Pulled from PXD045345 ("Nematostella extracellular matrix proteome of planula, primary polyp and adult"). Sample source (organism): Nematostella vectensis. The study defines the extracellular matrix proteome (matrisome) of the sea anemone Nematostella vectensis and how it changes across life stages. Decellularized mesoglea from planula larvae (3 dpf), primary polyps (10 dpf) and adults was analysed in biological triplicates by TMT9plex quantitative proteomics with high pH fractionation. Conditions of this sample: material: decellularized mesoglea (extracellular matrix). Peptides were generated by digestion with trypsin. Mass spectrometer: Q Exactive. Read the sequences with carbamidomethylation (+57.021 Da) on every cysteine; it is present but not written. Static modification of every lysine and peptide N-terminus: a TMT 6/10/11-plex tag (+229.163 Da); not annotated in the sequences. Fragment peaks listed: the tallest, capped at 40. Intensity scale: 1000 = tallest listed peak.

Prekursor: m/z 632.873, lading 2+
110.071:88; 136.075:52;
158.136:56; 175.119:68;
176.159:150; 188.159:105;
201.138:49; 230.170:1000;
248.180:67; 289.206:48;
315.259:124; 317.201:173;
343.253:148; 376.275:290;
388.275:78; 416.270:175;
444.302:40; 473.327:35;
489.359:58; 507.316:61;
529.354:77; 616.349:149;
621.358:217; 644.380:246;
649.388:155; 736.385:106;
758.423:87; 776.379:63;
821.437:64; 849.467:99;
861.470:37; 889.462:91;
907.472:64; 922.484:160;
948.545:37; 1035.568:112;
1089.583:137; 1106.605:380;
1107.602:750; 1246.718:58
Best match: LTGDCLK (confident, 99%)
Mods: only the fixed ones
Bond coverage: 5 of 6
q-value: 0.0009
Protein's organism: Nematostella vectensis
Order not fixed by the main ion series: G3-D4
Peak labels: 230.170 -> cleaved tag | 315.259 -> a1 | 343.253 -> b1 | 376.275 -> y1 | 444.302 -> b2 | 473.327 -> a3 | 489.359 -> y2 | 616.349 -> b4 | 649.388 -> y3 | 776.379 -> b5 | 821.437 -> y5 | 861.470 -> a6 | 889.462 -> b6 | 922.484 -> y6